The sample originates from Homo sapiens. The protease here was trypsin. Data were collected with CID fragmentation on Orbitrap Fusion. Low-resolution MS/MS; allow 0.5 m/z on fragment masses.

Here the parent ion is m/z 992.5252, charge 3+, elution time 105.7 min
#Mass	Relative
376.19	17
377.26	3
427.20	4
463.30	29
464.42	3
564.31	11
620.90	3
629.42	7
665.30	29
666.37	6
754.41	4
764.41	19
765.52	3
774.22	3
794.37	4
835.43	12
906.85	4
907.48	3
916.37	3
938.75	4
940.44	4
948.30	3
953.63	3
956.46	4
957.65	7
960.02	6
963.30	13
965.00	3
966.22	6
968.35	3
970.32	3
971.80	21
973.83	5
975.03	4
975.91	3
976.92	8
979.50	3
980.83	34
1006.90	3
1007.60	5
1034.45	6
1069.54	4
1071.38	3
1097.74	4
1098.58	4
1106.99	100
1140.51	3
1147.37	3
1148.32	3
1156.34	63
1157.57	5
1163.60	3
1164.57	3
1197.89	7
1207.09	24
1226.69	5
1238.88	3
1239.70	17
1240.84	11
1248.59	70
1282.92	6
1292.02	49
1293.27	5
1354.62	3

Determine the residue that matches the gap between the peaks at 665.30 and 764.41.
The gap comes to 99.11. The residue that fits is valine (V), residue mass 99.07.

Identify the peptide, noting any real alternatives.
[TMT6plex]-VAPSK[Acetyl]WEAVDESELEAQAVTTSK[TMT6plex] (confidence 99%)

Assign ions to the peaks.
376.19 y1
377.26 y1 M+1
463.30 y2
464.42 y2 M+1
564.31 y3
665.30 y4
666.37 y4 M+1
754.41 b5
764.41 y5
765.52 y5 M+1
835.43 y6
906.85 b14++
940.44 b6
971.80 b15++
1006.90 b16++
1034.45 y8
1069.54 b7
1106.99 b18++
1140.51 b8
1156.34 b19++
1163.60 y9
1207.09 b20++
1239.70 b9
1240.84 b9 M+1
1248.59 b21-H2O++ or b21-NH3++
1292.02 b22-H2O++ or b22-NH3++
1354.62 b10

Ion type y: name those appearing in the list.
y1, y2, y3, y4, y5, y6, y8 and y9.